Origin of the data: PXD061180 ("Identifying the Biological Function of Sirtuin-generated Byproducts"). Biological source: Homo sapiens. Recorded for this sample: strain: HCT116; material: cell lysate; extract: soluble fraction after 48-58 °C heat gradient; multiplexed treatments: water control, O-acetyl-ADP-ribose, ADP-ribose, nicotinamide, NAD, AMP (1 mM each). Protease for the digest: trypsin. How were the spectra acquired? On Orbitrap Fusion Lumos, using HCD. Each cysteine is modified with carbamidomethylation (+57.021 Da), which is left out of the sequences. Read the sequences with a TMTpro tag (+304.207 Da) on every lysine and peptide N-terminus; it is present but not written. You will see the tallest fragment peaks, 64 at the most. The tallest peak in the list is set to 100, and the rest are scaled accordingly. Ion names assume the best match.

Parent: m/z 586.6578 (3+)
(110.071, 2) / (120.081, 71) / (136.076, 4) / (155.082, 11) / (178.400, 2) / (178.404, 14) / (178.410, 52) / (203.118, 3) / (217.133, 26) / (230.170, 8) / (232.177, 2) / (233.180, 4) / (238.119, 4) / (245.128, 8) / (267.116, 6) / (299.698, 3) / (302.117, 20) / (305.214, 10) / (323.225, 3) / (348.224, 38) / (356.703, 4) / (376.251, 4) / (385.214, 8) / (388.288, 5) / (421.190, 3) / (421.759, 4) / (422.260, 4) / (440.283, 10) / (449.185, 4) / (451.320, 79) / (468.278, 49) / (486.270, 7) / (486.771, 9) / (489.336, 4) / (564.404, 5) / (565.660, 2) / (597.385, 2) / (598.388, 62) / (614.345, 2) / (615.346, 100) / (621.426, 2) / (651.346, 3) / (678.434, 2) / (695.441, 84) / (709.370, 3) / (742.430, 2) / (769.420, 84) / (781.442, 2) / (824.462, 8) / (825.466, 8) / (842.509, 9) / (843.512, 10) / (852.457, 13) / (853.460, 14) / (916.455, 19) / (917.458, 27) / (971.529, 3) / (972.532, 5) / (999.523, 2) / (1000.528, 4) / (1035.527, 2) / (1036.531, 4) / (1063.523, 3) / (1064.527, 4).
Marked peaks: imm(F) = 120.081, imm(Y) = 136.076, PG internal = 155.082, FP-28 internal = 217.133, FP internal = 245.128, y2(2+) = 299.698, PGM(ox) internal = 302.117, cleaved tag = 305.214, y3(2+) = 348.224, y4(2+) = 421.759, y4(2+) iso1 = 422.260, a1 = 440.283, FPGM(ox) internal = 449.185, y1 = 451.320, b1 = 468.278, y2 = 598.388, b2 = 615.346, y3 = 695.441, b4 = 769.420, y4 = 842.509, y4 iso1 = 843.512, b5-64 = 852.457, b5-64 iso1 = 853.460, b5 = 916.455, b6-64 = 999.523, a6 = 1035.527, b6 = 1063.523
Proposed peptides:
#1 YFPGM(ox)FPFK, probability 99%
PTMs: oxidation on M5 | Monoisotopic mass: 1756.9508 Da | Matched intensity: 76% | Cleavages seen: 7 of 8 | From protein: Scavenger receptor class B member 1 (SCARB1, Q8WTV0) | Protein's organism: Homo sapiens | Neutral mass: 1756.952 Da